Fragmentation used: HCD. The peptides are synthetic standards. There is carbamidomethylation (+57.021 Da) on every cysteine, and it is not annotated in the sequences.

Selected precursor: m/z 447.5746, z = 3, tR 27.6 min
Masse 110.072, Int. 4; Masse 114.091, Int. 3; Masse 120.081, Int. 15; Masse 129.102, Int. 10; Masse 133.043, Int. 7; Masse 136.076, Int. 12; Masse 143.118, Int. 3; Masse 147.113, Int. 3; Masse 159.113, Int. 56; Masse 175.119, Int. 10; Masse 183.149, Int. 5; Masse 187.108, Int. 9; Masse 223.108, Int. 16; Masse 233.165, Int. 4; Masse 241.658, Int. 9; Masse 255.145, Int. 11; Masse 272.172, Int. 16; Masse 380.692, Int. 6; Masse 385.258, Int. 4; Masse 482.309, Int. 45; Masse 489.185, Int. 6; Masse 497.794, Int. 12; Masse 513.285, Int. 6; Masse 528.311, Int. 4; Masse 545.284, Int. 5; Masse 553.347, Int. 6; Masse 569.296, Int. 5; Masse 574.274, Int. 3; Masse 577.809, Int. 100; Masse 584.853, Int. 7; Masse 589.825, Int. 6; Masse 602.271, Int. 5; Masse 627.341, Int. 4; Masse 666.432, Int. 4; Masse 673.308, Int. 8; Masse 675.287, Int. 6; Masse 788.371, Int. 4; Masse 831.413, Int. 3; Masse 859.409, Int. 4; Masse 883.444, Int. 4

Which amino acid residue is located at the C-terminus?
Arginine (R)

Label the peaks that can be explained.
175.119 -> y1, 272.172 -> y2, 385.258 -> y3, 482.309 -> y4, 241.658 -> y4++, 553.347 -> y5, 666.432 -> y6, 497.794 -> y9++, 577.809 -> y10++, 627.341 -> y11++, 187.108 -> b2, 675.287 -> b6, 788.371 -> b7, 859.409 -> b8, 255.145 -> y2-NH3, 569.296 -> y10-NH3++, 159.113 -> a2, 831.413 -> a8, 489.185 -> int(CGRD), 133.043 -> imm(C(cam))

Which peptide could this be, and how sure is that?
SVCGRDLAPLPR (high, 99%)

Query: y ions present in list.
y1, y2, y3, y4, y5, y6, y9, y10 and y11.

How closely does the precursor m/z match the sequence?
The theoretical value, m/z 447.5750, yields a relative error of -0.8 ppm.